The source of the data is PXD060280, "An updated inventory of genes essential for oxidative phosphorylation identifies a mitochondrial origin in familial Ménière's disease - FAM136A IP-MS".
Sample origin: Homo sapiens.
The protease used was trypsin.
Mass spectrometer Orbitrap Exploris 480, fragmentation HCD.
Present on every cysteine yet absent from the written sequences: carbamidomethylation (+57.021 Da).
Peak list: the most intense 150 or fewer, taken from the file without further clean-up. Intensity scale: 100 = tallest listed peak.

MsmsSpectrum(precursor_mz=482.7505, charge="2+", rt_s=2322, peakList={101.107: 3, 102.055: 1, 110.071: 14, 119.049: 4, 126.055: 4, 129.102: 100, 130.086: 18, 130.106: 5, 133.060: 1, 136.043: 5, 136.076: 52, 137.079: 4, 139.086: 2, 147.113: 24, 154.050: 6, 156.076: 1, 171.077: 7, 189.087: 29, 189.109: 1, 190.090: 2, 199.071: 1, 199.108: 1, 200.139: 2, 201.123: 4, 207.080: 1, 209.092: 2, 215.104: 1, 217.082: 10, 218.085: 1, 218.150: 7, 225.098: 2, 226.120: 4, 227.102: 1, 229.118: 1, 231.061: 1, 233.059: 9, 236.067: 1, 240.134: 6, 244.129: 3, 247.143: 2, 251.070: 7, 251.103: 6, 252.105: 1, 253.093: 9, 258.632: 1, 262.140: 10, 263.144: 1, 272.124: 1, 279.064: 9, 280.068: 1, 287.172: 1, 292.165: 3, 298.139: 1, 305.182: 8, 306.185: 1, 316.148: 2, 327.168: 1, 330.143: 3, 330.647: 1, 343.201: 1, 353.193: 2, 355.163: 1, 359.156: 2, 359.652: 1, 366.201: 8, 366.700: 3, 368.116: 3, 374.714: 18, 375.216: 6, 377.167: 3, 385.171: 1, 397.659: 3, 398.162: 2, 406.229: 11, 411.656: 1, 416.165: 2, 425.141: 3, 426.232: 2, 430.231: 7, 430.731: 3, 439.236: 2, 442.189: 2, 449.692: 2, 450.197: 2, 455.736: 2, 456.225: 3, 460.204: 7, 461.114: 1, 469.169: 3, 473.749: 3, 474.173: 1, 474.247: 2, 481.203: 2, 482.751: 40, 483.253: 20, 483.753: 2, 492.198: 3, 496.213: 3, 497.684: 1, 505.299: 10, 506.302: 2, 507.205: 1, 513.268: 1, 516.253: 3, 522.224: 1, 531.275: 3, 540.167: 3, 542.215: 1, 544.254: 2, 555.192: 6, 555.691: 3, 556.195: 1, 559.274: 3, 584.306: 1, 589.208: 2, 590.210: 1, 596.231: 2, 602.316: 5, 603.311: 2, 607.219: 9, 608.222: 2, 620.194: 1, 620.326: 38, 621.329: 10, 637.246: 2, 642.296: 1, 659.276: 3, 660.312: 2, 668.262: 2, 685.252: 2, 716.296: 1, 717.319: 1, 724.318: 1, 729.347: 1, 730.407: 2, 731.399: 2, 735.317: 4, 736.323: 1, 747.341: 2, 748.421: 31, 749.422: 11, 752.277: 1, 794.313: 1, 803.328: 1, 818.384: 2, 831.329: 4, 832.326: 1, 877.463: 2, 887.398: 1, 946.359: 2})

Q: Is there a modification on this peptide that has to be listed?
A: No reportable modification.

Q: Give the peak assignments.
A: 147.113 y1 +K, 218.150 y2 +A, 305.182 y3 +S, 406.229 y4 +T, 505.299 y5 +V, 620.326 y6 +D, 748.421 y7 +K, 374.714 y7(2+), 877.463 y8 +E, 439.236 y8(2+), 217.082 b2 +SE, 460.204 b4 +KD, 559.274 b5 +V, 818.384 b8 +TSA, 129.102 y1-18, 130.086 y1-17, 200.139 y2-18, 201.123 y2-17, 287.172 y3-18, 602.316 y6-18, 730.407 y7-18, 731.399 y7-17, 366.201 y7-17(2+), 430.231 y8-18(2+), 199.071 b2-18, 327.168 b3-18, 442.189 b4-18, 729.347 b7-18, 189.087 a2, 531.275 a5, 473.749 prec-18(2+), 482.751 prec(2+), 215.104 internal-DV, 244.129 internal-KD, 298.139 internal-DVT-18, 316.148 internal-DVT, 343.201 internal-KDV, 101.107 imm. K, 102.055 imm. E, 130.106 y1-18 13C, 190.090 a2 13C, 218.085 b2 13C, 306.185 y3 13C, 366.700 y7-17(2+) 13C, 375.216 y7(2+) 13C, 430.731 y8-18(2+) 13C, 474.247 prec-18(2+) 13C, 483.253 prec(2+) 13C, 483.753 prec(2+) 13C2, 506.302 y5 13C, 621.329 y6 13C, 749.422 y7 13C

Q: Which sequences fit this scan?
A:
1. SEKDVTSAK (99%)

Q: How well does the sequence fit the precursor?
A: The deviation from the calculated m/z of 482.7509 is -0.9 ppm.

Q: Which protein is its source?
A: Leucine-rich PPR motif-containing protein, mitochondrial (LRPPRC, P42704), residues 1330 to 1338.

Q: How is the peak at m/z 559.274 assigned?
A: The ion at m/z 559.274 is b5, corresponding to the first 5 residues (SEKDV), charge 1+.